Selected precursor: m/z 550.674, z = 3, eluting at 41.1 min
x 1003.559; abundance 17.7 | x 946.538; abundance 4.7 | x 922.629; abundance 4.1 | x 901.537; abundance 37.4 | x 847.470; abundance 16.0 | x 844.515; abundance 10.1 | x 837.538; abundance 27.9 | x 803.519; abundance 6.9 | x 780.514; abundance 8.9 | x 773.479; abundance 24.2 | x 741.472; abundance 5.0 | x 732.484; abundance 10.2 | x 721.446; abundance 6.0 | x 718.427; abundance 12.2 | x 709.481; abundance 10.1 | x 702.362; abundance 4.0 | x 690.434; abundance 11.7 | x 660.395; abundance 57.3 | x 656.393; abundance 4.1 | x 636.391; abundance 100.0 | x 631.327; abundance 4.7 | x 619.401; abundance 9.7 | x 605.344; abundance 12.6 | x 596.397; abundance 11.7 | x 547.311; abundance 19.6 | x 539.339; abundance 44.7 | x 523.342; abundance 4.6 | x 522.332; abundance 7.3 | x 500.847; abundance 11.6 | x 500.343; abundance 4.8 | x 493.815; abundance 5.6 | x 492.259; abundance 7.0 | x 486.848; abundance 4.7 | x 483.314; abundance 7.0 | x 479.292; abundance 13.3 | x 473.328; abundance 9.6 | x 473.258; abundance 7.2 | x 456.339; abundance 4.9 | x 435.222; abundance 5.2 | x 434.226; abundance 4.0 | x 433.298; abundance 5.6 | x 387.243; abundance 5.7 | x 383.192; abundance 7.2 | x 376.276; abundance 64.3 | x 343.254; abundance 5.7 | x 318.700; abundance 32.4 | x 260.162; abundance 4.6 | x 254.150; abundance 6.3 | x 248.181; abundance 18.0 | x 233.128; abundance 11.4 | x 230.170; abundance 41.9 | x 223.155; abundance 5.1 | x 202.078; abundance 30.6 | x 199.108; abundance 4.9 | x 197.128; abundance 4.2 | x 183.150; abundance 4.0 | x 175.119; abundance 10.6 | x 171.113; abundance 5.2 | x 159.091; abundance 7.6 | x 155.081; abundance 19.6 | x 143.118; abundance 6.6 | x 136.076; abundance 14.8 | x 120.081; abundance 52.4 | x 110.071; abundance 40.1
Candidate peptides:
1. [TMT6plex]-M[Oxidation]GLLLAGLPYK[TMT6plex], 99%
Matched intensity: 53%; Bond coverage: 9 of 10; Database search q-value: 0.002; Residues the ladder does not order: M1-G2
Matched peaks: y(3) = 636.391; y(1) = 376.276; b(4) = 660.395; y(2) = 539.339; whole tag = 230.170; b(7) = 901.537; y(3) 2+ = 318.700; b(7)-CH4SO = 837.538; b(5) = 773.479; b(3) = 547.311; Y immonium = 136.076; b(4)-CH4SO = 596.397; b(6) = 844.515; b(5)-CH4SO = 709.481; b(6)-CH4SO = 780.514; b(3)-CH4SO = 483.314; internal-GL-CO = 143.118; internal-GL = 171.113; b(2) = 434.226

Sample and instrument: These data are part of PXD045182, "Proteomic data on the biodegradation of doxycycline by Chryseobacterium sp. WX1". Source organism: Chryseobacterium sp. P567. Sample conditions: strain: WX1; material: cells; time: 24 h; medium: doxycycline degradation medium. Digested with trypsin. Instrument used: Orbitrap Exploris 480. Fragmentation used: HCD.